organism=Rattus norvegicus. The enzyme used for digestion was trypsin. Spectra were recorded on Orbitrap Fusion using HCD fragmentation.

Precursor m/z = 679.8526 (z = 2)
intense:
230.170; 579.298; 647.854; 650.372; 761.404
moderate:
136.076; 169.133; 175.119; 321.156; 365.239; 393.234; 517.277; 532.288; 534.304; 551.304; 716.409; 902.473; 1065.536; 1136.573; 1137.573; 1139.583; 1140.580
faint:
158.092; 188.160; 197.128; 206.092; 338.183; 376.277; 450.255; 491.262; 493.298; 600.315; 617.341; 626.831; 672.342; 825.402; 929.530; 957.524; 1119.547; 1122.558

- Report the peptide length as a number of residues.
  The peptide has 9 residues.

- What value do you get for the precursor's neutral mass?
  1357.691 Da, calculated as (m/z − 1.00728) × 2.

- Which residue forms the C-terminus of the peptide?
  R = arginine.

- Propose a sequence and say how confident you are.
  (+229.16)-YGEVM(+15.99)PVYR
P(correct): 99%

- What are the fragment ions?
  175.119  y(1)
338.183  y(2)
534.304  y(4)
393.234  b(1)
450.255  b(2)
579.298  b(3)
825.402  b(5)
158.092  y(1)-NH3
321.156  y(2)-NH3
517.277  y(4)-NH3
617.341  y(5)-CH4SO
716.409  y(6)-CH4SO
902.473  y(8)-CH4SO
761.404  b(5)-CH4SO
957.524  b(7)-CH4SO
365.239  a(1)
551.304  a(3)
647.854  prec-CH4SO^2
136.076  Imm-Y
230.170  cleaved tag

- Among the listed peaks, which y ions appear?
  y1, y2 and y4.

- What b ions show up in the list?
  b1, b2, b3 and b5.

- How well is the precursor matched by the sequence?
  The m/z calculates to 679.8524, so the error is +0.2 ppm.